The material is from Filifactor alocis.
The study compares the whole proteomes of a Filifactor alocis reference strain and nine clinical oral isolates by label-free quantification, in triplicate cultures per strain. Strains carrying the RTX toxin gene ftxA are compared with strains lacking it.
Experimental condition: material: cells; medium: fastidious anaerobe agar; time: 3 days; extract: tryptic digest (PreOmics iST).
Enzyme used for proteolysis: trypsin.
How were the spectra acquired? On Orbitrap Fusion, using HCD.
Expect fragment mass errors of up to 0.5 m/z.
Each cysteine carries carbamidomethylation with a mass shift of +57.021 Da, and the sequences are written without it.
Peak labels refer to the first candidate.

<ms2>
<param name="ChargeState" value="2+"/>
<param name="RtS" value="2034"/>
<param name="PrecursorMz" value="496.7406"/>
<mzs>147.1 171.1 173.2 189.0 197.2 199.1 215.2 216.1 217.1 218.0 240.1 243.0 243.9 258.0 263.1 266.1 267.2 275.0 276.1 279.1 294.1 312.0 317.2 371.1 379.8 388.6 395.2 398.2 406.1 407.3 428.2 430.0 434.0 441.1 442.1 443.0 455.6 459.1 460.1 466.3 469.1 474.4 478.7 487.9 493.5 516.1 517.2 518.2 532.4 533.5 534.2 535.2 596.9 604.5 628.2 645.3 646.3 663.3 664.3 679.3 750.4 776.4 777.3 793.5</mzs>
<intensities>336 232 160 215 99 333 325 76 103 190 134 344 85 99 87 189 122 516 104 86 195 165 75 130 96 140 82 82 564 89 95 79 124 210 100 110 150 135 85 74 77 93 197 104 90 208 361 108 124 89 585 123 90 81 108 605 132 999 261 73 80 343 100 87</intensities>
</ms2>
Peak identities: 147.1 = y1 +K, 218.0 = y2 +A, 275.0 = y3 +G, 406.1 = y4 +M, 534.2 = y5 +Q, 663.3 = y6 +E, 776.4 = y7 +L, 217.1 = b2 +ES, 459.1 = b4 +LE, 258.0 = y3-NH3, 517.2 = y5-NH3, 199.1 = b2-H2O, 312.0 = b3-H2O, 441.1 = b4-H2O, 189.0 = a2, 487.9 = prec-H2O++, 407.3 = y4 M+1, 518.2 = y5-NH3 M+1, 535.2 = y5 M+1, 664.3 = y6 M+1, 777.3 = y7 M+1
Candidates, best first:
- ESLEQMGAK (99%)
Mods: none
Chemical formula: C40H69N11O16S
Error: +2.2 ppm
Explained intensity: 51%
Order not fixed by the main ion series: E1-S2